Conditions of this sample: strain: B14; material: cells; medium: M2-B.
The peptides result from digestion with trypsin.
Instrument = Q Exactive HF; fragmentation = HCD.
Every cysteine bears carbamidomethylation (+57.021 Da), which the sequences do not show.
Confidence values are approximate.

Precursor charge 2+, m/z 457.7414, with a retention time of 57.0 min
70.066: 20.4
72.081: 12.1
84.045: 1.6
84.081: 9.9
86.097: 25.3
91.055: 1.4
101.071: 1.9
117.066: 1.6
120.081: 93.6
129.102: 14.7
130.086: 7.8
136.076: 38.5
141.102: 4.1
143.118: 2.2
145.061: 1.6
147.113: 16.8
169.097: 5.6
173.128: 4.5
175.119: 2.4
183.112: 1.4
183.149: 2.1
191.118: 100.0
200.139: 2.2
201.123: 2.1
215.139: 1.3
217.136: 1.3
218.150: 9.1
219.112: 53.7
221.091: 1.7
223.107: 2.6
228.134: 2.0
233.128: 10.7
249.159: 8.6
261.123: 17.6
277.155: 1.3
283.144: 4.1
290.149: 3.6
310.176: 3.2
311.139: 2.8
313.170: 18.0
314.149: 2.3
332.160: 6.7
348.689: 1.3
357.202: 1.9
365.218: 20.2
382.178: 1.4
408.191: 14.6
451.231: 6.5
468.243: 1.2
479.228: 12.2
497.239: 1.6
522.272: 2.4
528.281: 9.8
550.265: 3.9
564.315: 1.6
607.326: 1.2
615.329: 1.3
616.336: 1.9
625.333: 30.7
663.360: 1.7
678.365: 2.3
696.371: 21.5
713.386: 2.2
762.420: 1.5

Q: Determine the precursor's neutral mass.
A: (m/z − 1.00728) × 2 = 913.468 Da.

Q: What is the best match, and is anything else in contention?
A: AFAPYFAK [99%]

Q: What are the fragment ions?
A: 70.066 = immonium P | 84.081 = immonium K-NH3 | 120.081 = immonium F | 129.102 = y(1)-H2O | 130.086 = y(1)-NH3 | 136.076 = immonium Y | 141.102 = internal AP-CO | 147.113 = y(1) | 169.097 = internal AP | 191.118 = a(2) | 200.139 = y(2)-H2O | 201.123 = y(2)-NH3 | 218.150 = y(2) | 219.112 = b(2) | 233.128 = internal PY-CO | 261.123 = internal PY | 283.144 = internal YF-CO | 290.149 = b(3) | 311.139 = internal YF | 313.170 = y(5)++ | 332.160 = internal APY | 348.689 = y(6)++ | 365.218 = y(3) | 382.178 = internal YFA | 408.191 = internal PYF | 479.228 = internal FAPY | 522.272 = a(5) | 528.281 = y(4) | 550.265 = b(5) | 625.333 = y(5) | 696.371 = y(6)

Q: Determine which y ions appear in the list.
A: y1, y2, y3, y4, y5 and y6.

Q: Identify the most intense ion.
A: m/z 191.118 is due to a(2), that is, the first 2 residues (AF), charge 1+, minus CO.